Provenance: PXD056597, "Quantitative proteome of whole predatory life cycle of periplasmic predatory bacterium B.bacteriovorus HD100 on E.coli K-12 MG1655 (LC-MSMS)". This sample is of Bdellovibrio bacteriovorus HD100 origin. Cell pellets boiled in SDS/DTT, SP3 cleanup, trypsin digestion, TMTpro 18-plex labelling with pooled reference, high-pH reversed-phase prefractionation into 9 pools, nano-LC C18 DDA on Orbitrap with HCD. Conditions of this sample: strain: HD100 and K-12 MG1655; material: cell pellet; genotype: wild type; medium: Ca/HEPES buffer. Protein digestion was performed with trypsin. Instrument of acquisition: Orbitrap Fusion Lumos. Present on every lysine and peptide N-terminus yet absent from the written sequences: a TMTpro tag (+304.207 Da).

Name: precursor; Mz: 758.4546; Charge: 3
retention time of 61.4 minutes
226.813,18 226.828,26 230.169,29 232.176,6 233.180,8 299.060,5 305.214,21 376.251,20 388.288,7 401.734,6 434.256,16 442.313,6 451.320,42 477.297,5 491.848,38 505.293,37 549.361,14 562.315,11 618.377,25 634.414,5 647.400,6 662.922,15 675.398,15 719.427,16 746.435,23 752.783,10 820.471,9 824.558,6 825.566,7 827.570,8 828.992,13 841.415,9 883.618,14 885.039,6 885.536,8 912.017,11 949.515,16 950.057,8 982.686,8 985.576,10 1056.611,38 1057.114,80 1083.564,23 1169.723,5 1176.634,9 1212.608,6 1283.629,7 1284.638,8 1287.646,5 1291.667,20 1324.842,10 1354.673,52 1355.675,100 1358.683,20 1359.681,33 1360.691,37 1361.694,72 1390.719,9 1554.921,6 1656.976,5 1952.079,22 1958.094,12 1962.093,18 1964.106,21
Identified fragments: 451.320 is y1, 491.848 is y3(2+), 505.293 is b2, 618.377 is b3, 305.214 is cleaved tag, 1291.667 is b10, 376.251 is b1, 719.427 is b4, 949.515 is b6, 662.922 is y7(2+), 883.618 is y2, 549.361 is y4(2+), 912.017 is b12(2+), 1324.842 is y7, 752.783 is prec-17(3+), 820.471 is b5, 1176.634 is b9, 982.686 is y3, 885.536 is y11(2+) isotope, 885.039 is y11(2+), 1554.921 is y9, 647.400 is internal DVK, 442.313 is y2(2+), 634.414 is y6(2+), 477.297 is a2
Plausible peptides: {"AELTTEGGLDVKK": 0.99}
Chemical formula: C82[13C]21H176N18[15N]6O31
Precursor error: -1.8 ppm
Explained intensity: 32%
Cleavages seen: 11 of 12
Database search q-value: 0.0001
Source protein: Pyridoxine 5'-phosphate synthase (pdxJ, Q3V7R4)
Location: 102-114
Organism: Bdellovibrio bacteriovorus
Precursor neutral mass: 2272.342 Da
Looks chimeric with: EAGIAPTSFYR (2+, m/z 758.41): 562.315 is b3, 675.398 is b4, 746.435 is b5, 841.415 is y7